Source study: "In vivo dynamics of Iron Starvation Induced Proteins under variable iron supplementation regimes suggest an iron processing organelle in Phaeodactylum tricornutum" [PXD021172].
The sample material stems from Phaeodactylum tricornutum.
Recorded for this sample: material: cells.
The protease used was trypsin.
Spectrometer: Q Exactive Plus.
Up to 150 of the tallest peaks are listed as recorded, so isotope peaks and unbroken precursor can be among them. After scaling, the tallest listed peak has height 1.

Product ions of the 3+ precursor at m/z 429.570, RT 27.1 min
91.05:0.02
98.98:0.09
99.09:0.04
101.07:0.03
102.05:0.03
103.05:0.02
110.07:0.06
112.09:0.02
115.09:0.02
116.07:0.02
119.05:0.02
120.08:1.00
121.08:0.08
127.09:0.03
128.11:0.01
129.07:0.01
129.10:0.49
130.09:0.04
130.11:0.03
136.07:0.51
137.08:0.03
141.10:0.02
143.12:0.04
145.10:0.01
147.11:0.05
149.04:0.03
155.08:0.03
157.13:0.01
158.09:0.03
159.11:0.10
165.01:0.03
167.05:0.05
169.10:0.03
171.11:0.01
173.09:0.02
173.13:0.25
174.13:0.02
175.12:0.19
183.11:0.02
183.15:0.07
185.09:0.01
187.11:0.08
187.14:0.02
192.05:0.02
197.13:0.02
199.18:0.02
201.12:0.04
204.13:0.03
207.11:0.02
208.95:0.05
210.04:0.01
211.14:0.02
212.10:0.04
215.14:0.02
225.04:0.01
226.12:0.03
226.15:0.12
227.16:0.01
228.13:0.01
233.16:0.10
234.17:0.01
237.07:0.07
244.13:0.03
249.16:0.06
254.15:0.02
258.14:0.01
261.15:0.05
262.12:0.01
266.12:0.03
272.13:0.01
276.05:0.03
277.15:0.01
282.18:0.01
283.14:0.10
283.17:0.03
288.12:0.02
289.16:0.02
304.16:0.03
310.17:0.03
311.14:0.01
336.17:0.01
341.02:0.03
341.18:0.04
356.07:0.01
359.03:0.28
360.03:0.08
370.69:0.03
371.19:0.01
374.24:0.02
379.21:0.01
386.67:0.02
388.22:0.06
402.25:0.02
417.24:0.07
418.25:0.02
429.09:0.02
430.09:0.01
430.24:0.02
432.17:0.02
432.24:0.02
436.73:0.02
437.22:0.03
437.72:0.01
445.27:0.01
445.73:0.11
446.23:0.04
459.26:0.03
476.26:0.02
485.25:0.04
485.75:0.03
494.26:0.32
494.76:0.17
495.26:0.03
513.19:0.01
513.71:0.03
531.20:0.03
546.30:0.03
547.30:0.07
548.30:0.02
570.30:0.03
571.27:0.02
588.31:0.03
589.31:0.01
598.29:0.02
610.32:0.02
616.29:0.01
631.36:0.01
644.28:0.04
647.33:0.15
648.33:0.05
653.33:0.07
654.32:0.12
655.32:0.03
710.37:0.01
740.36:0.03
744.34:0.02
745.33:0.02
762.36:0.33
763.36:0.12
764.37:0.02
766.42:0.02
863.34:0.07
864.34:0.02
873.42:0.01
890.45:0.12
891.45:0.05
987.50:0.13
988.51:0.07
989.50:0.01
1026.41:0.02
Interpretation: VSIPKDTELER
Chance of being right: 0.99
Close rivals: n/a
Modified residues: none; Formula: C55H95N15O20; Theoretical neutral mass: 1285.6878 Da; Share of listed intensity explained: 30%; Bonds covered: 8 of 10; Order not shown by the fragments: V1-S2, T7-E8
Annotated peaks:
| m/z | ion |
|---|---|
| 762.36 | y6 |
| 494.26 | y8++ |
| 175.12 | y1 |
| 494.76 | y8++ isotope |
| 647.33 | y5 |
| 987.50 | y8 |
| 890.45 | y7 |
| 763.36 | y6 isotope |
| 445.73 | y7++ |
| 159.11 | a2 |
| 187.11 | b2 |
| 417.24 | y3 |
| 988.51 | y8 isotope |
| 891.45 | y7 isotope |
| 648.33 | y5 isotope |
| 446.23 | y7++ isotope |
| 341.18 | int(PKD) |
| 485.25 | y8-H2O++ |
| 102.05 | immonium E |
| 437.22 | y7-NH3++ |
| 495.26 | y8++ 2nd isotope |
| 158.09 | y1-NH3 |
| 304.16 | y2 |
| 169.10 | b2-H2O |
| 485.75 | y8-H2O++ isotope |
| 112.09 | immonium R-NH3 |
| 764.37 | y6 2nd isotope |
| 744.34 | y6-H2O |
| 436.73 | y7-H2O++ |
| 745.33 | y6-NH3 |
| 418.25 | y3 isotope |
| 282.18 | b3-H2O |
| 437.72 | y7-NH3++ isotope |
| 873.42 | y7-NH3 |